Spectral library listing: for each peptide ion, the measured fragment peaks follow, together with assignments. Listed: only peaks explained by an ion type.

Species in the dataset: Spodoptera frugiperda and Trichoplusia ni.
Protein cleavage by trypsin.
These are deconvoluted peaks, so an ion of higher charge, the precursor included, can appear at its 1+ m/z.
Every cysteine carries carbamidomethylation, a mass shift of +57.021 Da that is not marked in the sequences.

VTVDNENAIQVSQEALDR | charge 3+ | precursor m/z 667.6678
173.1286|7% <a2>
175.1192|14% <y1>
183.1117|4% <b2-H2O>
200.1388|4% <internal-QV-CO>
201.1243|9% <b2>
216.0992|5% <internal-SQ>
228.1333|3% <internal-QV>
242.1498|4% <internal-IQ>
244.0923|1% <internal-NE>
282.1803|3% <b3-H2O>
290.1466|8% <y2>
313.1865|2% <internal-AIQ>
345.1409|2% <internal-SQE>
357.1817|1% <y6-H2O++>
359.1178|1% <internal-DNE>
401.1913|3% <y7-NH3++>
403.2298|8% <y3>
415.2223|1% <b4>
416.1773|1% <internal-SQEA>
429.1744|4% <internal-NENA>
458.1857|1% <internal-VDNE>
473.1634|1% <internal-DNEN>
474.2670|22% <y4>
512.2347|1% <b5-NH3>
529.2601|3% <b5>
585.3019|1% <y5-H2O>
603.3108|30% <y5>
640.2947|1% <b6-H2O>
641.2780|3% <b6-NH3>
658.3056|6% <b6>
714.3434|10% <y6-NH3>
731.3687|27% <y6>
755.3244|3% <b7-NH3>
772.3488|12% <b7>
800.3887|4% <y7-H2O>
801.3785|4% <y7-NH3>
818.4015|100% <y7>
825.3705|11% <b8-H2O>
826.3640|16% <b8-NH3>
843.3836|47% <b8>
900.4459|1% <y8-NH3>
917.4707|67% <y8>
938.4543|3% <b9-H2O>
939.4517|4% <b9-NH3>
956.4705|6% <b9>
1027.5139|4% <y9-H2O>
1028.5021|23% <y9-NH3>
1045.5286|71% <y9>
1084.5378|5% <b10>
1158.6118|8% <y10>
P(correct): 99%

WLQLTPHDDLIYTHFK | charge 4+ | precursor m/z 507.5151
136.0760|22% <Imm-Y>
147.1133|4% <y1>
159.0920|39% <Imm-W>
197.1287|5% <internal-LT-H2O>
207.1240|2% <internal-PH-CO>
214.1556|5% <internal-LQ-CO>
215.1390|2% <internal-LT>
235.1192|5% <internal-PH>
239.1143|5% <internal-TH>
242.1507|10% <internal-LQ>
272.1762|39% <a2>
285.1342|7% <internal-HF>
294.1814|17% <y2>
300.1715|10% <b2>
350.1488|3% <internal-PHD>
368.1224|2% <internal-HDD>
384.1669|1% <internal-YTH-H2O>
386.1843|7% <internal-THF>
402.1764|10% <internal-YTH>
411.2038|4% <b3-NH3>
413.2288|3% <y3-H2O>
428.2271|2% <b3>
431.2416|18% <y3>
465.1739|13% <internal-PHDD>
524.2842|2% <b4-NH3>
532.2902|38% <y4>
549.2498|11% <internal-YTHF>
578.2589|10% <internal-PHDDL>
635.8122|2% <y10-H2O++>
677.3403|8% <y5-H2O>
684.3449|4% <y11-H2O++>
691.3433|5% <internal-PHDDLI>
695.3518|100% <y5>
808.4379|16% <y6>
1089.5010|45% <b9-NH3>
1106.5293|3% <b9>
1151.5769|8% <y9>
1202.5933|19% <b10-NH3>
1288.6350|36% <y10>
1385.6884|59% <y11>
1486.7273|9% <y12>
1582.7855|12% <y13-NH3>
1599.8145|10% <y13>
1709.8622|23% <y14-H2O>
P(correct): 99%

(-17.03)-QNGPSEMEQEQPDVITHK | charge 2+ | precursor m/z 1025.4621
283.1030|9% <b3>
284.1727|12% <y2>
385.2195|31% <y3>
449.1805|32% <b5-H2O>
467.1848|14% <b5>
498.3067|14% <y4>
578.2238|42% <b6-H2O>
579.2130|19% <b6-NH3>
597.3750|15% <y5>
809.4528|100% <y7>
920.4949|11% <y8-NH3>
1066.5721|15% <y9>
1323.6531|17% <y11>
1454.7053|45% <y12>
P(correct): 99%

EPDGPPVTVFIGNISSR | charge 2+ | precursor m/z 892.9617
127.0871|1% <internal-GP-CO>
155.0814|2% <internal-GP>
169.1339|2% <internal-PV-CO>
175.1188|3% <y1>
197.1286|2% <internal-PV>
199.1082|3% <a2>
209.0922|12% <b2-H2O>
245.1256|1% <y2-NH3>
262.1516|2% <y2>
270.1097|4% <internal-PDG>
294.1809|5% <internal-PPV>
324.1197|11% <b3-H2O>
332.1583|1% <y3-NH3>
349.1850|7% <y3>
367.1607|2% <internal-PDGP>
381.1408|37% <b4-H2O>
395.2292|3% <internal-PPVT>
462.2715|3% <y4>
478.1944|24% <b5-H2O>
563.2792|1% <internal-PDGPPV>
575.2469|3% <b6-H2O>
576.3130|2% <y5>
633.3338|28% <y6>
645.3608|6% <y12++>
674.3143|6% <b7-H2O>
746.4174|19% <y7>
775.3614|2% <b8-H2O>
992.5563|35% <y9>
1075.5894|3% <y10-H2O>
1093.6014|100% <y10>
1192.6698|21% <y11>
1271.6996|5% <y12-H2O>
1289.7220|100% <y12>
1386.7759|46% <y13>
1387.7811|53% <y13 iso1>
1443.7942|7% <y14>
1558.8162|12% <y15>
1655.8809|3% <y16>
P(correct): 99%